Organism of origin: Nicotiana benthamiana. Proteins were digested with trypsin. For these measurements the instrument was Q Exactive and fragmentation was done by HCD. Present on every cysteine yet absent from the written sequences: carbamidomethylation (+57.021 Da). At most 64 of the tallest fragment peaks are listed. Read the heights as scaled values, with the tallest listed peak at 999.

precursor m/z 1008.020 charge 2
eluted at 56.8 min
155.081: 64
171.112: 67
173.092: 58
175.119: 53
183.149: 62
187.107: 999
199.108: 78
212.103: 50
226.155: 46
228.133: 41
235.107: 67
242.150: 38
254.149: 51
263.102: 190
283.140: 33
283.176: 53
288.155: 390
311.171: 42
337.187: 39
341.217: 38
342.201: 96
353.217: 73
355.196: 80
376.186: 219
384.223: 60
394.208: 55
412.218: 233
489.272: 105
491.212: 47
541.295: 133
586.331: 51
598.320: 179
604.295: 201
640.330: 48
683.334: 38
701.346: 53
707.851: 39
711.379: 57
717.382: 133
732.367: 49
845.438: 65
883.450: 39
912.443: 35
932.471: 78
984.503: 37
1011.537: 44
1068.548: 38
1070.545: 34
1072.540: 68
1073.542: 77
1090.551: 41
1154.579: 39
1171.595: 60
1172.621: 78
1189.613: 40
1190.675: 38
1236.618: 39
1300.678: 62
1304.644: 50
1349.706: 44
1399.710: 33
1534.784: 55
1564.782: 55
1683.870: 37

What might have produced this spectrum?
1) DFLLDLQSGTVDIGPGVTPA	very high, 99%

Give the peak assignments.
{"155.081": "int. GP", "171.112": "int. IG", "187.107": "y2", "199.108": "int. TP", "212.103": "int. GPG", "235.107": "a2", "242.150": "int. LQ", "254.149": "int. PGV", "263.102": "b2", "288.155": "y3", "311.171": "int. GPGV", "342.201": "int. LLD", "355.196": "int. PGVT", "376.186": "b3", "489.272": "b4", "541.295": "y6", "598.320": "y7", "604.295": "b5", "717.382": "b6", "845.438": "b7", "932.471": "b8", "1072.540": "b10-H2O", "1073.542": "b10-H2O iso1", "1090.551": "b10", "1171.595": "b11-H2O", "1189.613": "b11", "1304.644": "b12", "1399.710": "b13-H2O"}

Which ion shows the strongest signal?
m/z 187.107 corresponds to y2, i.e. the last 2 residues (PA), charge 1+.

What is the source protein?
Serrate RNA effector molecule isoform X1 (LOC104214238, A0A1U7VB37, Nicotiana sylvestris), residues 281 to 300; it is shared, with other genes numbering 2.

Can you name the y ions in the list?
y2, y3, y6 and y7.